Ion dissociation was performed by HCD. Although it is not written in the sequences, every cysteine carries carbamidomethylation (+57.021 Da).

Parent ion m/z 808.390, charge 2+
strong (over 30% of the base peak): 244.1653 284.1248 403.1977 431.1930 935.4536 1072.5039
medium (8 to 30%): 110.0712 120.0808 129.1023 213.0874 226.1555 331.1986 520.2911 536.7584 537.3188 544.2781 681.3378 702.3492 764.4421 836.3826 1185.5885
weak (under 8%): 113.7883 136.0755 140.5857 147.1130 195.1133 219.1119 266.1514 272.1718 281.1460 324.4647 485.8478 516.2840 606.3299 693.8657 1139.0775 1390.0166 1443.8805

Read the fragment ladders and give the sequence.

Precursor m/z = 808.390, charge = 2+, neutral mass = 1614.765 Da.

Start at 19.018 (water plus a proton) and follow the y series from the C-terminus:
y1 147.1130: +128.0952 = K
y2 244.1653: +97.0523 = P
y3 331.1986: +87.0333 = S
y5 606.3299: +275.1313 = tentatively F + Q, or K + M(+15.99), order unknown
y7 836.3826: +230.0527 = a gap consistent with D + D
y8 935.4536: +99.0710 = V
y9 1072.5039: +137.0503 = H
y10 1185.5885: +113.0846 = L/I
The whole peptide (MH+) lies 430.18 above the last y ion, matching a stretch of undetermined residues

b-ion ladder, read starting at the N-terminus, from a single proton (1.007):
b2 213.0874: +212.0801 = tentatively D + P, order unknown
b3 284.1248: +71.0374 = A
b4 431.1930: +147.0682 = F
b5 544.2781: +113.0851 = L/I
b6 681.3378: +137.0597 = H

Putting the steps together: {212.0801}AFLHV{230.0527}{275.1313}SPK. This is not a full sequence. Any L could be I.

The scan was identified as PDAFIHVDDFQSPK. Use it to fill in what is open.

212.0801: PD, 212.080 by calculation
230.0527: DD, 230.054 by calculation
275.1313: FQ, 275.127 by calculation
Peptide mass: 1614.768 Da (calculated).

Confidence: very high
Ion assignments: 147.1130 [y1]; 244.1653 [y2]; 331.1986 [y3]; 606.3299 [y5]; 836.3826 [y7]; 935.4536 [y8]; 1072.5039 [y9]; 536.7584 [y9^2]; 1185.5885 [y10]; 702.3492 [y12^2]; 213.0874 [b2]; 284.1248 [b3]; 431.1930 [b4]; 544.2781 [b5]; 681.3378 [b6]; 129.1023 [y1-18]; 226.1555 [y2-18]; 403.1977 [a4]; 516.2840 [a5]; 219.1119 [int(AF)]; 110.0712 [Imm-H]; 120.0808 [Imm-F]